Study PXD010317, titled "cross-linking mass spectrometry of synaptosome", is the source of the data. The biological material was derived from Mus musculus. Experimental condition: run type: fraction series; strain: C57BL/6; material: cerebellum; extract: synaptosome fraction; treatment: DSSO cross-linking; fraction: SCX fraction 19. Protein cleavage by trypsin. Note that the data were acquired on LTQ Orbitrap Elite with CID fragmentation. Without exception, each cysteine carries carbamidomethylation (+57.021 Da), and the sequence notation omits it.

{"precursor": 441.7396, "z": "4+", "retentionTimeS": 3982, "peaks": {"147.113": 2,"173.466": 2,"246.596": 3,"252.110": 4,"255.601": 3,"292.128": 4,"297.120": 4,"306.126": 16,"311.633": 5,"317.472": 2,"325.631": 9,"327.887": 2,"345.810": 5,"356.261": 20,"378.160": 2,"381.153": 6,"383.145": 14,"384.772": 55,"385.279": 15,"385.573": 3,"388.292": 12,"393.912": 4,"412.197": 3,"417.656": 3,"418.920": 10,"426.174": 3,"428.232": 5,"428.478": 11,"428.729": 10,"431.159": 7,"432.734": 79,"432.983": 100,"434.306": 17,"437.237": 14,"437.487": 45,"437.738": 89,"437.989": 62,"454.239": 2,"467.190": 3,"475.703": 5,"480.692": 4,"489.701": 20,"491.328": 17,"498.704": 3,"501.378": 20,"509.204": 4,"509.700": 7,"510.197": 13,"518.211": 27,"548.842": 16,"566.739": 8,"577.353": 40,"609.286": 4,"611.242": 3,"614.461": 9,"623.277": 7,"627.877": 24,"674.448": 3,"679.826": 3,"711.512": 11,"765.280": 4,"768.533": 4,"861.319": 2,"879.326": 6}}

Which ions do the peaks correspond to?
y1+	147.113
b4-H2O++	246.596
b2+	252.110
b4++	255.601
b5-H2O++	297.120
b5++	306.126
b6-H2O++	325.631
y9+++	327.887
y6++	356.261
b3+	381.153
b7-H2O++	383.145
y7++	384.772
y3+	388.292
y12+++	418.920
y8++	434.306
prec-H2O++++	437.237
b9-H2O++	489.701
y9++	491.328
b9++	498.704
y4+	501.378
b4+	510.197
b10-H2O++	518.211
y10++	548.842
b11-H2O++	566.739
y11++	577.353
b5+	611.242
y5+	614.461
b12-H2O++	623.277
y12++	627.877
b13-H2O++	679.826
y6+	711.512
b7-H2O+	765.280
y7+	768.533
b8-H2O+	879.326

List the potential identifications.
HNEETGDNVGPLIIKK 99%

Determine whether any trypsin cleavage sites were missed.
Count: 1. Location: after K15.